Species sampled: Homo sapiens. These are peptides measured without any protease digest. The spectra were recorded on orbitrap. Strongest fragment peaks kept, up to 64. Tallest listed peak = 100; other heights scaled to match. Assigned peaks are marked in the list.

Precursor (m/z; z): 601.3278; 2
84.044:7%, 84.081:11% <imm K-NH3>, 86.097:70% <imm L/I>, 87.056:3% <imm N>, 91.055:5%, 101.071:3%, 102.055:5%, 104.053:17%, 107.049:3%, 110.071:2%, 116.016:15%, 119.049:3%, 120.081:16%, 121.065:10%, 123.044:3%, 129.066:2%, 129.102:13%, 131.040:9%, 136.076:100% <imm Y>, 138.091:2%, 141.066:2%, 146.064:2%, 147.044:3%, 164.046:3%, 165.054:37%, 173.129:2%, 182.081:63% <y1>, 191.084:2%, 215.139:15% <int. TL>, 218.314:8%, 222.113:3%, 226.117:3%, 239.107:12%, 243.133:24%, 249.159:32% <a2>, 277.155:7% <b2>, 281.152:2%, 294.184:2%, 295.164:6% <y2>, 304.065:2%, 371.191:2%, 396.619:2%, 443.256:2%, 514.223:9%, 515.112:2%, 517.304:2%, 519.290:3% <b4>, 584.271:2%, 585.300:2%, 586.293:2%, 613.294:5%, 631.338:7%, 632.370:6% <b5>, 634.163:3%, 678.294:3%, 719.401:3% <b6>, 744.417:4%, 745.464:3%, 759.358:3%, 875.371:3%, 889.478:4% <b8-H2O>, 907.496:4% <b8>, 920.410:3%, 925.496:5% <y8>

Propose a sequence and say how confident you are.
- YINKISSTLY	0.99

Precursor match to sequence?
Calculated m/z: 601.3268; error: +1.7 ppm.

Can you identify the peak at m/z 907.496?
The peak at m/z 907.496 is b8: the first 8 residues (YINKISST), charge 1+.

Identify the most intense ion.
m/z 136.076: imm Y, the immonium ion of tyrosine.

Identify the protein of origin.
Dolichyl-diphosphooligosaccharide--protein glycosyltransferase subunit KCP2 (KRTCAP2, Q8N6L1), residues 107 to 116.